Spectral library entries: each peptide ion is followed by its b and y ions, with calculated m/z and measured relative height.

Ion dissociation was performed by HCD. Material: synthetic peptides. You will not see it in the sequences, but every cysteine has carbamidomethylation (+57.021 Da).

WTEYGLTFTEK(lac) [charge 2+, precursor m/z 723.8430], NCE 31
288.134 48 b2
417.177 23 b3
449.224 100 y3
580.240 19 b4
596.293 37 y4
697.340 70 y5
810.424 26 y6
867.446 62 y7
1030.509 79 y8
1159.552 52 y9
1260.599 46 y10

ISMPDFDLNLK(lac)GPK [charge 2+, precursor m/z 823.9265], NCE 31
147.113 100 y1
201.123 51 b2
244.166 11 y2
301.187 40 y3
332.164 9 b3
421.261 1 y7^2
501.303 20 y4
552.308 2 y9^2
614.387 3 y5
658.348 37 y11^2
691.312 5 b6
702.347 8 b12^2
728.430 8 y6
841.514 14 y7
956.541 15 y8
1103.609 8 y9
1218.636 13 y10
1315.689 18 y11
1346.666 27 b11

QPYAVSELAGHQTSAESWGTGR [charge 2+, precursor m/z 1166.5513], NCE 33
175.119 7 y1
226.119 3 b2
232.140 12 y2
333.188 6 y3
389.182 11 b3
390.210 22 y4
460.219 5 b4
559.287 4 b5
576.289 14 y5
577.285 3 b11^2
658.803 8 y12^2
663.321 47 y6
722.832 5 y14^2
775.362 4 b7
779.374 9 y15^2
792.363 14 y7
843.895 5 y16^2
863.401 17 y8
878.910 3 b17^2
887.411 14 y17^2
888.446 4 b8
936.945 10 y18^2
950.433 29 y9
972.464 11 y19^2
1051.480 49 y10
1053.996 11 y20^2
1102.522 13 y21^2
1153.564 7 b11
1179.539 48 y11
1281.622 3 b12
1316.598 34 y12
1373.619 100 y13
1444.656 75 y14
1540.739 4 b15
1557.740 39 y15
1686.783 15 y16
1756.814 8 b17
1773.815 54 y17
1872.883 11 y18
1943.921 4 y19